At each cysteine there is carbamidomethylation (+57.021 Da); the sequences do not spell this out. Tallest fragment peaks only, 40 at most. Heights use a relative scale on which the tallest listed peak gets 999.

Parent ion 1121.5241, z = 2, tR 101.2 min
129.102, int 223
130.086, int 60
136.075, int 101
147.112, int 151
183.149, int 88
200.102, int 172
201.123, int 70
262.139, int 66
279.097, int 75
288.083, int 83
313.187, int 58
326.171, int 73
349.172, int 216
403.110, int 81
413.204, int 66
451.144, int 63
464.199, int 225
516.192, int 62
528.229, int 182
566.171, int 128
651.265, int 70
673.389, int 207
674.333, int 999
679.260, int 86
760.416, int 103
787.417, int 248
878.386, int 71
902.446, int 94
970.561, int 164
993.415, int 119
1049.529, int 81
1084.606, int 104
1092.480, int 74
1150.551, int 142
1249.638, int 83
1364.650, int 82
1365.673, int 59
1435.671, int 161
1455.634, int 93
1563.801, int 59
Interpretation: YDGDDLKADVTFDLPIDSDK
Probability: 0.99
Mods: none
Molecular formula: C98H148N22O38
Monoisotopic mass: 2241.0325 Da
Share of listed intensity explained: 76%
Bond coverage: 14 of 19
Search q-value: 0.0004
Peaks accounted for:
m/z 147.112: y1
m/z 262.139: y2
m/z 349.172: y3
m/z 464.199: y4
m/z 674.333: y6
m/z 787.417: y7
m/z 902.446: y8
m/z 1150.551: y10
m/z 1249.638: y11
m/z 1364.650: y12
m/z 1563.801: y14
m/z 279.097: b2
m/z 451.144: b4
m/z 566.171: b5
m/z 679.260: b6
m/z 878.386: b8
m/z 993.415: b9
m/z 1092.480: b10
m/z 1455.634: b13
m/z 129.102: y1-H2O
m/z 130.086: y1-NH3
m/z 651.265: a6
m/z 201.123: int(VT)
m/z 288.083: int(DGD)
m/z 326.171: int(DLP)
m/z 403.110: int(DGDD)
m/z 413.204: int(PIDS)
m/z 528.229: int(PIDSD)
m/z 136.075: imm. Y

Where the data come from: Sample details: organism: Clostridium kluyveri-dominated enrichment culture; material: cell pellet; medium: mineral medium. The proteins underwent trypsin digestion. Which instrument and fragmentation? Q Exactive and HCD.